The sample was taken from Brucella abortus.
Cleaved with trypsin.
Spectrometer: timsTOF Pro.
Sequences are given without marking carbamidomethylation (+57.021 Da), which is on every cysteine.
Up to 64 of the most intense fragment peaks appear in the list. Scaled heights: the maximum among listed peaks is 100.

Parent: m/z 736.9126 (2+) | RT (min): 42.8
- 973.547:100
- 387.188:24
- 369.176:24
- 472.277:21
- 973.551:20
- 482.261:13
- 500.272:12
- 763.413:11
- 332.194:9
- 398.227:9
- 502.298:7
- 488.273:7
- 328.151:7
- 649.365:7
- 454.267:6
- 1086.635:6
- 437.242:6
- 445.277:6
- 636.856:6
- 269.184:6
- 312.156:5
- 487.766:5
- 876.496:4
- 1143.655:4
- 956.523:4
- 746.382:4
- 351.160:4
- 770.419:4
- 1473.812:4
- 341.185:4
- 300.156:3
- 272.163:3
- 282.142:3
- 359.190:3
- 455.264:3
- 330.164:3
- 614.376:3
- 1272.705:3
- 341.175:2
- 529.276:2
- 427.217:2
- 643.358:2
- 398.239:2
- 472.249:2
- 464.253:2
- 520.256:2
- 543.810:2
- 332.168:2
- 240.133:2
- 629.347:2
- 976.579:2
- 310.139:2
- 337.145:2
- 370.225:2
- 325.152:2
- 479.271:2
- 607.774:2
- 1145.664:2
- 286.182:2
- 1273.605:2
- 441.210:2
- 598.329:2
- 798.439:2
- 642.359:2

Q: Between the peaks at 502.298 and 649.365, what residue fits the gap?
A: It works out to 147.067, which fits phenylalanine (F) (residue mass 147.068).

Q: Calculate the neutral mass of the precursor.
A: Taking the proton mass 1.00728 off the m/z and then multiplying by 2 gives 1471.811 Da.

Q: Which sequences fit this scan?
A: SIEGLPINFGIQGK
Reliability: very strong

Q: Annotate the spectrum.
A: 300.156 = int(IEG), 312.156 = b3-H2O, 330.164 = b3, 332.194 = y3, 359.190 = a4, 369.176 = b4-H2O, 387.188 = b4, 445.277 = y4, 472.277 = a5, 482.261 = b5-H2O, 500.272 = b5, 502.298 = y5, 529.276 = int(PINFG), 636.856 = y12^2, 642.359 = int(PINFGI), 649.365 = y6, 746.382 = y7-NH3, 763.413 = y7, 876.496 = y8, 956.523 = y9-NH3, 973.547 = y9, 1086.635 = y10, 1143.655 = y11, 1272.705 = y12